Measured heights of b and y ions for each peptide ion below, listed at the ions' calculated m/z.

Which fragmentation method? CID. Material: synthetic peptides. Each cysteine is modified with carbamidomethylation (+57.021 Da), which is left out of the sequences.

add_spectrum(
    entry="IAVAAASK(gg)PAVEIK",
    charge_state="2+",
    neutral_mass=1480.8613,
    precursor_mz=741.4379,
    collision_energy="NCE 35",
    peaks={260.197: (70, "y2"), 284.197: (50, "b3"), 355.234: (50, "b4"), 389.239: (200, "y3"), 426.271: (100, "b5"), 488.308: (50, "y4"), 493.287: (20, "y8++"), 497.308: (120, "b6"), 528.806: (40, "y9++"), 559.345: (20, "y5"), 564.325: (60, "y10++"), 584.340: (40, "b7"), 599.843: (210, "y11++"), 611.843: (20, "b12++"), 649.377: (230, "y12++"), 656.398: (999, "y6"), 668.385: (30, "b13++"), 684.896: (300, "y13++"), 826.478: (420, "b8"), 898.536: (220, "y7"), 985.568: (519, "y8"), 994.568: (30, "b10"), 1056.605: (450, "y9"), 1093.636: (290, "b11"), 1127.642: (230, "y10"), 1198.679: (90, "y11"), 1222.679: (100, "b12"), 1297.747: (10, "y12"), 1335.763: (70, "b13")}
)

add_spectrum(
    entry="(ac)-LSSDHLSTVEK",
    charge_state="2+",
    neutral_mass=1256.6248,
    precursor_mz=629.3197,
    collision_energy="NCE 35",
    peaks={243.134: (40, "b2"), 276.155: (80, "y2"), 282.155: (20, "y5++"), 330.166: (20, "b3"), 338.697: (20, "y6++"), 375.224: (50, "y3"), 407.227: (220, "y7++"), 442.211: (30, "b8++"), 445.193: (20, "b4"), 464.740: (80, "y8++"), 476.271: (110, "y4"), 491.746: (20, "b9++"), 508.256: (230, "y9++"), 551.772: (999, "y10++"), 556.267: (50, "b10++"), 563.304: (350, "y5"), 582.252: (200, "b5"), 676.388: (260, "y6"), 695.336: (180, "b6"), 782.368: (110, "b7"), 813.446: (190, "y7"), 883.416: (60, "b8"), 928.473: (180, "y8"), 982.484: (70, "b9"), 1015.505: (90, "y9"), 1102.537: (110, "y10"), 1111.527: (220, "b10")}
)

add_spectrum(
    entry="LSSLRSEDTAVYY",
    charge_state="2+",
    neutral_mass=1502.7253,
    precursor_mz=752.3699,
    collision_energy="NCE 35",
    peaks={345.145: (420, "y2"), 444.213: (40, "y3"), 515.250: (10, "y4"), 530.767: (60, "b10++"), 557.341: (40, "b5"), 580.301: (260, "b11++"), 616.298: (20, "y5"), 644.373: (70, "b6"), 661.833: (659, "b12++"), 695.828: (20, "y12++"), 731.325: (20, "y6"), 773.415: (40, "b7"), 888.442: (40, "b8"), 947.399: (20, "y8"), 989.490: (50, "b9"), 1060.527: (170, "b10"), 1159.595: (999, "b11"), 1322.659: (30, "b12")}
)

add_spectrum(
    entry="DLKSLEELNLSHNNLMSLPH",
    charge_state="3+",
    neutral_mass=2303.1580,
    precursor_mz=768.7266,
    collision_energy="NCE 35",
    peaks={253.130: (308, "y2"), 343.690: (12, "b6++"), 349.189: (25, "y6++"), 357.213: (62, "b3"), 366.214: (37, "y3"), 408.211: (25, "b7++"), 444.245: (62, "b4"), 453.246: (136, "y4"), 463.232: (37, "y8++"), 464.753: (37, "b8++"), 521.774: (37, "b9++"), 531.761: (111, "y9++"), 557.329: (86, "b5"), 575.277: (99, "y10++"), 578.316: (62, "b10++"), 584.286: (222, "y5"), 621.832: (49, "b11++"), 631.819: (86, "y11++"), 686.372: (111, "b6"), 688.841: (136, "y12++"), 690.362: (493, "b12++"), 697.370: (160, "y6"), 745.383: (247, "y13++"), 747.383: (468, "b13++"), 804.405: (86, "b14++"), 809.904: (173, "y14++"), 811.413: (111, "y7"), 815.415: (99, "b7"), 860.947: (185, "b15++"), 874.425: (259, "y15++"), 925.456: (284, "y8"), 926.467: (370, "b16++"), 928.499: (99, "b8"), 930.967: (321, "y16++"), 969.983: (111, "b17++"), 974.483: (999, "y17++"), 1026.525: (468, "b18++"), 1038.531: (259, "y18++"), 1042.542: (86, "b9"), 1062.515: (74, "y9"), 1075.052: (197, "b19++"), 1149.547: (62, "y10"), 1155.626: (49, "b10"), 1242.658: (37, "b11"), 1262.631: (37, "y11"), 1376.674: (25, "y12"), 1379.717: (12, "b12")}
)